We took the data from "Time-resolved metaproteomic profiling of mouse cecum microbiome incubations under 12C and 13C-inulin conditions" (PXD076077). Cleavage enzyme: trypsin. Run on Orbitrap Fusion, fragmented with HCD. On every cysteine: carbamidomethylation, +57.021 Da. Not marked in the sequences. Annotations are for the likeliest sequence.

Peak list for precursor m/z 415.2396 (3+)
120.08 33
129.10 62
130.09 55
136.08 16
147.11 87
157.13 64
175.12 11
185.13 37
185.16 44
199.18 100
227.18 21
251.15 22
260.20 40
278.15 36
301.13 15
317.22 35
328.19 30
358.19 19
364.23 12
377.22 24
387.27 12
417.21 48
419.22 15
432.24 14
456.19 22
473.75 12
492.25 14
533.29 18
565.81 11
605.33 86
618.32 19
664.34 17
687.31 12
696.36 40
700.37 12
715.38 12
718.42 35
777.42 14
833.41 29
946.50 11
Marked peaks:
ion	m/z
y1-H2O	129.10
y1-NH3	130.09
Y immonium	136.08
y1	147.11
a2	157.13
b2	185.13
int. LL-CO	199.18
int. LL	227.18
int. LH	251.15
y2	260.20
int. HY	301.13
y3	317.22
int. LLH	364.23
y7 2+	417.21
y4	432.24
y8 2+	473.75
y5	533.29
y10 2+	565.81
y6	696.36
y7	833.41
y8	946.50
Potential peptides:
1) IALLHYTDGIK (99%)
Elemental formula: C58H94N14O16 | Precursor mass error: -0.2 ppm | Intensity explained: 62% | Precursor neutral mass: 1242.697 Da | Residues whose order the peaks leave open: none